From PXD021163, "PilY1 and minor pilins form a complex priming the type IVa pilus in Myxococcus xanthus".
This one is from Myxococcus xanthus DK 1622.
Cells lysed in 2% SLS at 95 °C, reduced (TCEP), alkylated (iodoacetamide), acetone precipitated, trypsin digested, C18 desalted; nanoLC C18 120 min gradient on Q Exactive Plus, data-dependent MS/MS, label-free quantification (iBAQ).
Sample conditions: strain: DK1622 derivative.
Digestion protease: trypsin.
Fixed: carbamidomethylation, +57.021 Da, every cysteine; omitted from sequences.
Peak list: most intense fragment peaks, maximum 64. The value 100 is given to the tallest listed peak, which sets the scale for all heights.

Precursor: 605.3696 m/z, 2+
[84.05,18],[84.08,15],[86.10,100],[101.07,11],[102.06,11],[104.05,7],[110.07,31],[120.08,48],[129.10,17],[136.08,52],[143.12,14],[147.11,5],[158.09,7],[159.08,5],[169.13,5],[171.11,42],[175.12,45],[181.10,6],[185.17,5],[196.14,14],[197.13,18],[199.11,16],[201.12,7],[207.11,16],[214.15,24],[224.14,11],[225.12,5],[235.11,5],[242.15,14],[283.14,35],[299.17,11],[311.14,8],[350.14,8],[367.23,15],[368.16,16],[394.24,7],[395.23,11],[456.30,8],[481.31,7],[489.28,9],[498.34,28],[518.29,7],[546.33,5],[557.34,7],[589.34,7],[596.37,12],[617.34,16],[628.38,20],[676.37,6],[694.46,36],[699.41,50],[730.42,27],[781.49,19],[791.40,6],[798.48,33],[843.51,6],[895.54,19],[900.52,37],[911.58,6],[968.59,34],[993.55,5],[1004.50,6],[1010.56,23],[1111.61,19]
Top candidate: QLGLVAATPLAR (confidence 0.99)
PTMs: none | Formula: C54H96N16O15 | Theoretical neutral mass: 1208.7241 Da | Mass error: +0.4 ppm | Cleavages seen: 8 of 11 | Residues whose order the peaks leave open: Q1-L2, P9-A11
Labelled peaks: Imm-Q-NH3 at 84.05 | Imm-L/I at 86.10 | a1 at 101.07 | y1-NH3 at 158.09 | y1 at 175.12 | a2 at 214.15 | b2-H2O at 224.14 | b2-NH3 at 225.12 | b2 at 242.15 | b3 at 299.17 | b4-H2O at 394.24 | b4-NH3 at 395.23 | y4 at 456.30 | y5 at 557.34 | parent-H2O^2 at 596.37 | y6 at 628.38 | y7 at 699.41 | y8 at 798.48 | y9 at 911.58 | y10 at 968.59
Probably co-isolated: YFGLLQSQVR, charge 2, m/z 605.83; its peaks: b2 at 311.14 | b3 at 368.16 | y4 at 489.28 | y5 at 617.34 | y6 at 730.42 | y7 at 843.51 | y8 at 900.52